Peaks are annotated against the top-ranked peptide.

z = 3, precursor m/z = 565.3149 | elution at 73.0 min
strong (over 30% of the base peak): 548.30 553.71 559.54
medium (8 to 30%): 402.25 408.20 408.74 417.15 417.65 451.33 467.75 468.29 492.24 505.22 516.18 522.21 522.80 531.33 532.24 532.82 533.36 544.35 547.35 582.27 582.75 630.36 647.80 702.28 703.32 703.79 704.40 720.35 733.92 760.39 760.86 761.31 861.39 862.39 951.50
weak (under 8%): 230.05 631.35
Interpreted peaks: 402.25 (y3 +LNR); 531.33 (y4 +E); 630.36 (y5 +V); 951.50 (b6); 532.82 (b7^2+ +L); 582.75 (b8^2+ +V); 760.39 (b11^2+ +ELN); 559.54 (precursor-18^3+); 631.35 (y5 iso1)
Interpretation: (tmtpro)-TLTTDDLVELNR - 90%
Formula: C66[13C]7H125N17[15N]2O26; Theoretical neutral mass: 1692.9219 Da; Cleavages seen: 5 of 11; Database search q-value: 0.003; Source protein: L-proline glycine betaine binding ABC transporter protein ProX (KY5_4464, A0A291QCY5); Taxon: Streptomyces formicae; Precursor neutral mass: 1692.923 Da; Residues whose order the peaks leave open: T1-D6, L10-N11

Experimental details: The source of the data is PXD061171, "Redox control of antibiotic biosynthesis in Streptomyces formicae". Species: Streptomyces formicae. Sample conditions: material: whole-cell biomass; medium: SFM agar; time: 5 days growth. Digestion: trypsin. MS2 spectra: CID, acquired on Orbitrap Eclipse. Fragment m/z values are accurate only to about 0.5.